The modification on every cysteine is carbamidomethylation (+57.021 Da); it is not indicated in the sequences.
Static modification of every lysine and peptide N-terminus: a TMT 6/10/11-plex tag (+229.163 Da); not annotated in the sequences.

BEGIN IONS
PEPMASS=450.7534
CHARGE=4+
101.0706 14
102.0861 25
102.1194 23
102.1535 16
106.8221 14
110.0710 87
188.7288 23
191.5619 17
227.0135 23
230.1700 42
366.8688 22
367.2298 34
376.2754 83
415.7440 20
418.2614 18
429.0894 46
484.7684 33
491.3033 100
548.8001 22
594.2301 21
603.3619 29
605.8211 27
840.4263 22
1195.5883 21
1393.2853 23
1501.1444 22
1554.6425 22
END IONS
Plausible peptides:
- HHVLHDQNVDK - confident
Mods: only the fixed ones
Formula: C73[13C]8H128N22[15N]2O22
Share of listed intensity explained: 55%
Bond coverage: 7 of 10
Matched peaks: 491.30: y2; 110.07: immonium H; 376.28: y1; 230.17: whole tag; 367.23: b1; 484.77: b6++; 603.36: b3; 605.82: b8++; 548.80: b7++; 101.07: immonium Q

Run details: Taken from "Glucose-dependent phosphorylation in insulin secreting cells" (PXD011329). The sample was sourced from Rattus norvegicus. Sample details: strain: INS-1E; material: cell lysate; medium: Krebs-Ringer bicarbonate HEPES buffer; extract: TiO2 phosphopeptide-enriched; multiplexed conditions: high glucose 16.7 mM and low glucose 2.5 mM at 5, 30 and 60 min. Protease for the digest: trypsin. What were the spectra measured on? LTQ Orbitrap Elite.